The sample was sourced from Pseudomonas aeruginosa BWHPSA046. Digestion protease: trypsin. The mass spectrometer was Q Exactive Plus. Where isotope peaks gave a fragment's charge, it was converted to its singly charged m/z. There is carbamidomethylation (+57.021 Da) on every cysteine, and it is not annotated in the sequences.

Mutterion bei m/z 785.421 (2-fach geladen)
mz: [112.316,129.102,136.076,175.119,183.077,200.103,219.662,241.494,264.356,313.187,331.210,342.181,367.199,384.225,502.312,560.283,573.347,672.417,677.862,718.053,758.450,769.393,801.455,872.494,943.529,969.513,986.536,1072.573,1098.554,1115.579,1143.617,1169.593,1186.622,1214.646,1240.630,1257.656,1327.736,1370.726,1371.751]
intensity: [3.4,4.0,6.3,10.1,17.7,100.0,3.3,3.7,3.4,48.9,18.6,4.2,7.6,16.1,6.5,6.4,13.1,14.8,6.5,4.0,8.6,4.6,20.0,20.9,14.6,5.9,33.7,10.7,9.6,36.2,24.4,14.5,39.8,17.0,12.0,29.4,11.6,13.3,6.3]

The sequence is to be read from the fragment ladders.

The neutral mass of the precursor (m/z 785.421, 2+) is 1568.827 Da.

From a start of water plus a proton (19.018), the y ions read from the C-terminal end:
y1 175.119: +156.101 = R
y 331.210: +156.091 = a gap (could be R, or G + V, in either order)
y 502.312: +171.102 = K(+43.01)
y 573.347: +71.035 = A
y 672.417: +99.070 = V
y 801.455: +129.038 = E
y 872.494: +71.039 = A
y 986.536: +114.042 = N
y 1115.579: +129.043 = E
y 1186.622: +71.043 = A
y 1257.656: +71.034 = A
y 1370.726: +113.070 = L/I
The last y ion falls 199.11 short of MH+, which corresponds to a gap (could be A + Q, in either order)

b-ion series, N-terminus onward, starting at 1.007 (a proton):
b2 200.103: +199.096 = a gap (could be A + Q, in either order)
b3 313.187: +113.084 = L/I
b4 384.225: +71.038 = A
b 769.393: +385.168 = a gap that this step does not resolve

These singly charged ions give only part of the sequence: <199.096>LAAENAEVAK[Carbamyl]<156.091>R. Leu and Ile weigh the same, so both are written L.

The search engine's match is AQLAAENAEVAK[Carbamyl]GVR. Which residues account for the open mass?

Gap 199.096 -> AQ (199.096)
Gap 156.091 -> GV (156.090)
The peptide's calculated mass is 1568.827 Da.

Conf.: probable, 90%
Fragment ions:
b2+	200.103
b3+	313.187
y11+	1186.622
y10+	1115.579
y9+	986.536
y12+	1257.656
y8+	872.494
y7+	801.455
y3+	331.210
b2-NH3+	183.077
b4+	384.225
y6+	672.417
y11-NH3+	1169.593
y13+	1370.726
y5+	573.347
y12-NH3+	1240.630
y1+	175.119
y10-NH3+	1098.554
b4-NH3+	367.199
y4+	502.312
y9-NH3+	969.513
b8+	769.393